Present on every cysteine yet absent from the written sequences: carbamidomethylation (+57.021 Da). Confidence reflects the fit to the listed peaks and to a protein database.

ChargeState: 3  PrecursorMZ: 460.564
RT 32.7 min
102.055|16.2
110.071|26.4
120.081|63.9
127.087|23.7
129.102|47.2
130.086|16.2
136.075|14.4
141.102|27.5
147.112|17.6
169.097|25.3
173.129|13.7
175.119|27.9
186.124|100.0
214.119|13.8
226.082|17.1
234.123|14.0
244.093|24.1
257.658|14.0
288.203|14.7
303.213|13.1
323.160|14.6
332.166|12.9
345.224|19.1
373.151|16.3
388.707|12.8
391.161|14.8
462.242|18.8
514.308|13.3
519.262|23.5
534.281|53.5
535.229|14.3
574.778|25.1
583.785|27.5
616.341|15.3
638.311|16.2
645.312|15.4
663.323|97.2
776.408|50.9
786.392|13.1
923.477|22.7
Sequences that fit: {"NVENFLEACRK": 0.99}
Formula: C58H94N18O19S
Matched intensity: 72%
Cleavages seen: 8 of 10
Precursor neutral mass: 1378.670 Da
Residues whose order the peaks leave open: N1-V2, A8-C9
Peak assignments: 102.055 is imm. E, 120.081 is imm. F, 129.102 is y1-H2O, 130.086 is y1-NH3, 147.112 is y1, 186.124 is a2, 214.119 is b2, 226.082 is EN-H2O internal, 244.093 is EN internal, 303.213 is y2, 323.160 is y5-H2O++, 332.166 is y5++, 373.151 is ENF-H2O internal, 388.707 is y6++, 391.161 is ENF internal, 462.242 is y7++, 519.262 is y8++, 534.281 is y4, 574.778 is y9-H2O++, 583.785 is y9++, 645.312 is y5-H2O, 663.323 is y5, 776.408 is y6, 923.477 is y7

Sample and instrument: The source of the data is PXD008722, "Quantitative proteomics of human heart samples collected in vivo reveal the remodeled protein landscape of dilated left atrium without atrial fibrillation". Source organism: Homo sapiens. Peptides were generated by digestion with trypsin. Fragmentation was carried out by HCD, with Q Exactive as the instrument.